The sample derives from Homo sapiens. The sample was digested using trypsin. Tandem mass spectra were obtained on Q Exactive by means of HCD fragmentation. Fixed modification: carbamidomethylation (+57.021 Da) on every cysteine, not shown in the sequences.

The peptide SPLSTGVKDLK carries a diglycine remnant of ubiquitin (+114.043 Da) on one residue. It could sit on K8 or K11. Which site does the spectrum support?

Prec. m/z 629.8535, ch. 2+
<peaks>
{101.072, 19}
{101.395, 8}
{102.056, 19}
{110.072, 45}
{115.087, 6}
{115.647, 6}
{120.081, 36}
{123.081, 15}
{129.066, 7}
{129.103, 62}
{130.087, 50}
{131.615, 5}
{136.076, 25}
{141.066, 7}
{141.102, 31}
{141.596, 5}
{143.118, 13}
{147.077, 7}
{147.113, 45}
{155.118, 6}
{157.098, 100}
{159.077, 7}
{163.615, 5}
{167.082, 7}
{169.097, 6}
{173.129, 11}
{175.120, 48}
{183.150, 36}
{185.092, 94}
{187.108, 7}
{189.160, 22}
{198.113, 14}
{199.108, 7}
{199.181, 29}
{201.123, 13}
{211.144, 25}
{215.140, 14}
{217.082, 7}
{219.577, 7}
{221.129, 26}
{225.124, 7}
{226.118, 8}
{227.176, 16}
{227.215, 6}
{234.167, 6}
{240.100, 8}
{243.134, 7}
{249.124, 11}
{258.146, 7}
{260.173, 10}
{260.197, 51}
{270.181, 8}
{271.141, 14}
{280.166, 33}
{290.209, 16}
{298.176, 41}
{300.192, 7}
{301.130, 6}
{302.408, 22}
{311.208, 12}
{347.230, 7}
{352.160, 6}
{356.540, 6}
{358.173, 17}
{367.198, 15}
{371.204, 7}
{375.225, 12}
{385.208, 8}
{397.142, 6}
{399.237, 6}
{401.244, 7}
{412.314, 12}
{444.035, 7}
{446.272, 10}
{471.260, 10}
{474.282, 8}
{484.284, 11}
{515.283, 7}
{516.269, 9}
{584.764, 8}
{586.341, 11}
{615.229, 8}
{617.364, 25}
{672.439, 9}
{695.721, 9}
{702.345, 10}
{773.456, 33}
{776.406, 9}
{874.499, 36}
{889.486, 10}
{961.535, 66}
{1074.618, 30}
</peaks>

The modification resides on K8; written in full, SPLSTGVK(+114.04)DLK. Placement on K8 fits y1 at 147.113, y2 at 260.197 and y3 at 375.225; placement on K11 does not.

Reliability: 0.99
Annotated peaks: y1-H2O = 129.103; y1-NH3 = 130.087; internal TG-H2O = 141.066; y1 = 147.113; a2 = 157.098; internal TG = 159.077; b2-H2O = 167.082; internal LS-CO = 173.129; internal PL-CO = 183.150; b2 = 185.092; internal LS = 201.123; internal PL = 211.144; internal TGV = 258.146; y2 = 260.197; a3 = 270.181; b3-H2O = 280.166; b3 = 298.176; internal K(+114.04)D = 358.173; b4-H2O = 367.198; y3 = 375.225; b4 = 385.208; internal GVK(+114.04) = 399.237; internal K(+114.04)DL = 471.260; y10++ = 586.341; y4 = 617.364; y6 = 773.456; y7 = 874.499; y8 = 961.535; y9 = 1074.618